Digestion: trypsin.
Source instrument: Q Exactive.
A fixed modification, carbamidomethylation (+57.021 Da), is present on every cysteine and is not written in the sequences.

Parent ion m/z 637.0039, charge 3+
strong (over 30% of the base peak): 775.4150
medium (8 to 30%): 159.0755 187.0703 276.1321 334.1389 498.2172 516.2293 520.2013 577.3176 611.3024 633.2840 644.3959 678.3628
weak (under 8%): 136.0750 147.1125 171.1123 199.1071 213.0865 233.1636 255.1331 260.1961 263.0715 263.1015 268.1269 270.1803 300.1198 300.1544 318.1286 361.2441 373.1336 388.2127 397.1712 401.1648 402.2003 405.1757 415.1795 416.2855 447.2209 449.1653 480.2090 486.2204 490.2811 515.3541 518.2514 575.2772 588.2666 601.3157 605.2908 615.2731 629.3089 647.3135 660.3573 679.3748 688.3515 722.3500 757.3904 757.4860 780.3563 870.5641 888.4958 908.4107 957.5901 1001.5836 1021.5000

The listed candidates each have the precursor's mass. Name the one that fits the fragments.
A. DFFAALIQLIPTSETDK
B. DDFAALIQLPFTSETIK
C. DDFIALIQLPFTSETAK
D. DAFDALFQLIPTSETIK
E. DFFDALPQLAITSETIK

DAFDALFQLIPTSETIK, candidate D. b and y ions matched: 3 for A, 9 for B, 1 for C, 18 for D and 7 for E.

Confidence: 99%
Ion assignments: 775.4150 = y7, 633.2840 = b6, 159.0755 = a2, 520.2013 = b5, 334.1389 = b3, 516.2293 = int. PTSET, 678.3628 = y6, 577.3176 = y5, 276.1321 = int. FQ, 187.0703 = b2, 388.2127 = y7^2+, 888.4958 = y8, 780.3563 = b7, 415.1795 = int. PTSE, 263.1015 = int. FD, 629.3089 = int. PTSETI, 361.2441 = y3, 300.1544 = int. DAL, 318.1286 = int. TSE, 1001.5836 = y9, 908.4107 = b8, 447.2209 = int. FDAL, 171.1123 = int. PT-CO, 449.1653 = b4, 490.2811 = y4, 605.2908 = a6, 147.1125 = y1, 1021.5000 = b9, 660.3573 = y6-H2O, 300.1198 = int. TSE-H2O, 199.1071 = int. PT, 615.2731 = b6-H2O, 260.1961 = y2, 405.1757 = int. AFDA
Another precursor seems to contribute: ETLIDM(ox)AYSLIEVGLVK [z=3] - 416.2855 = y4, 515.3541 = y5, 644.3959 = y6, 870.5641 = y8, 957.5901 = y9